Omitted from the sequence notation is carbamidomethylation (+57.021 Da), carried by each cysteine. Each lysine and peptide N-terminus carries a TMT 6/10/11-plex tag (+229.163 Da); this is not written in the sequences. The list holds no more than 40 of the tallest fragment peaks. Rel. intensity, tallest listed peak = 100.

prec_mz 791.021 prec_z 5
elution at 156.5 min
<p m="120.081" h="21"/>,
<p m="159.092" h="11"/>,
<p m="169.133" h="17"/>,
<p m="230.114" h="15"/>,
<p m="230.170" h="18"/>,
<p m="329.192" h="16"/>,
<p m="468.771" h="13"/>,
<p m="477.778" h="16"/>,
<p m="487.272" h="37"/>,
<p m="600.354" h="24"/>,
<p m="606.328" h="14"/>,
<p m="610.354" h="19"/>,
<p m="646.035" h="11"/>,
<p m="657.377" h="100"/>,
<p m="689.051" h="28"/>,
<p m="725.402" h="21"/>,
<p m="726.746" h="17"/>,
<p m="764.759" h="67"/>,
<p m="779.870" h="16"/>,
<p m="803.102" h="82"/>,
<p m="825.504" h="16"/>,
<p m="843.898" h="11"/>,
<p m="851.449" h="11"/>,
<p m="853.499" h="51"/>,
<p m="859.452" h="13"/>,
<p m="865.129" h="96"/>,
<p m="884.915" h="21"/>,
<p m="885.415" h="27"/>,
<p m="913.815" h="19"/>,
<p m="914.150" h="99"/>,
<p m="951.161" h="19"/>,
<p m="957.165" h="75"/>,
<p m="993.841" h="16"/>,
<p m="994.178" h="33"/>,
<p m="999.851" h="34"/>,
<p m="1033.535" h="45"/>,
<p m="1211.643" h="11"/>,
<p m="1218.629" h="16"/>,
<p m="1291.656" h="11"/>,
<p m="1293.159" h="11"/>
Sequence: EQIGPVTQEFWDNLEKETEVLRQEMSK
Match confidence: 0.99
Modified residues: only the fixed ones; Formula: C166[13C]12H283N40[15N]3O55S; Matched intensity: 77%; Backbone bonds with an ion: 16 of 26; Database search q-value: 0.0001; From protein: Apolipoprotein A-I (APOA1, A0ABI7YH13); Residues: 135-161; Organism: Felis catus
Ions assigned:
* 120.081 = F immonium
* 159.092 = W immonium
* 230.114 = internal TQ
* 230.170 = cleaved tag
* 487.272 = b2
* 600.354 = b3
* 610.354 = y8^2
* 646.035 = y12^3
* 657.377 = b4
* 689.051 = y13^3
* 725.402 = y10^2
* 726.746 = y14^3
* 764.759 = y15^3
* 803.102 = y16^3
* 825.504 = a6
* 851.449 = y5
* 853.499 = b6
* 865.129 = y17^3
* 914.150 = y18^3
* 957.165 = y19^3
* 999.851 = y20^3
* 1033.535 = y21^3
* 1211.643 = b9
* 1293.159 = b18-H2O^2

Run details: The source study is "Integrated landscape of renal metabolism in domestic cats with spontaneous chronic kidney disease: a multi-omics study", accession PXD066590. The sample material stems from Felis catus. Conditions of this sample: material: kidney medulla. The digest was prepared with trypsin. Analysis was carried out on Orbitrap Fusion Lumos.